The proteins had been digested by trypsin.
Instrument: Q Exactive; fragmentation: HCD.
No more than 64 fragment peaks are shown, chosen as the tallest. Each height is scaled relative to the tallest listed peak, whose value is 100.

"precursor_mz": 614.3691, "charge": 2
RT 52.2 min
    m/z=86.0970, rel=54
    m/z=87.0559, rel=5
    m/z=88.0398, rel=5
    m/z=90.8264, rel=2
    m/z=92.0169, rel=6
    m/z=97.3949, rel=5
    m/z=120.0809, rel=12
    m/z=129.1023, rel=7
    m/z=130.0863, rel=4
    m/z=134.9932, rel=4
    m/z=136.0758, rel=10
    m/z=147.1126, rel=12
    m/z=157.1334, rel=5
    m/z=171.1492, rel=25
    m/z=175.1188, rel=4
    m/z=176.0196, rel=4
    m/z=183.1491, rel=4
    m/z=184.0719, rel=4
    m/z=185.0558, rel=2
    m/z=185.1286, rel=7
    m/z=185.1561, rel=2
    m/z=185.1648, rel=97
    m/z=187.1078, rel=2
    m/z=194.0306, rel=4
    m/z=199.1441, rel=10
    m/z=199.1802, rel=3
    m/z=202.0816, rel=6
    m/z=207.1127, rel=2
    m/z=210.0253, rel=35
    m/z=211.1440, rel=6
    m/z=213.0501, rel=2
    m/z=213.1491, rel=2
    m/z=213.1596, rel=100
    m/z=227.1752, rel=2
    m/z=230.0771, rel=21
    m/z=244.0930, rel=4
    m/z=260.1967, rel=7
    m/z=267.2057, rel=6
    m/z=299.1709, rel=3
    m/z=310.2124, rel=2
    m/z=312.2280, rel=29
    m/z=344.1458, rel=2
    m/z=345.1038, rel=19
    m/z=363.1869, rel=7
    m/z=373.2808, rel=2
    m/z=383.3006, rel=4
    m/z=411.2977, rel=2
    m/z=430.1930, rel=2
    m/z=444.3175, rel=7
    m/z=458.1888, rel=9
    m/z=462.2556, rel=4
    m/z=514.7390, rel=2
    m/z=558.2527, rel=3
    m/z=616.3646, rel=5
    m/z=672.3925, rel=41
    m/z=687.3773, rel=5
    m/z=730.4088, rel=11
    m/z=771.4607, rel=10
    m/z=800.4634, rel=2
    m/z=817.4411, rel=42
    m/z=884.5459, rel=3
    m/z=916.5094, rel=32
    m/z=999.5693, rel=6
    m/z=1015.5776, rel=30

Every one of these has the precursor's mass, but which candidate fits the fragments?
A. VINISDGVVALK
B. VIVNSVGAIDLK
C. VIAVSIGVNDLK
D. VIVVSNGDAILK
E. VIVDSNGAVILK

Answer D: VIVVSNGDAILK. Matched b and y ion counts: 4 for A, 7 for B, 4 for C, 12 for D and 7 for E.

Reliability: 99%
Matched peaks: 86.0970 -> Imm-L/I; 87.0559 -> Imm-N; 88.0398 -> Imm-D; 129.1023 -> y1-H2O; 130.0863 -> y1-NH3; 147.1126 -> y1; 157.1334 -> int AI-CO; 171.1492 -> int VV-CO; 184.0719 -> int SN-H2O; 185.1286 -> int AI; 185.1648 -> a2; 187.1078 -> int VS; 199.1441 -> int VV; 199.1802 -> int IL-CO; 202.0816 -> int SN; 213.1596 -> b2; 227.1752 -> int IL; 244.0930 -> int GDA; 260.1967 -> y2; 312.2280 -> b3; 373.2808 -> y3; 383.3006 -> a4; 411.2977 -> b4; 444.3175 -> y4; 616.3646 -> y6; 730.4088 -> y7; 817.4411 -> y8; 916.5094 -> y9; 1015.5776 -> y10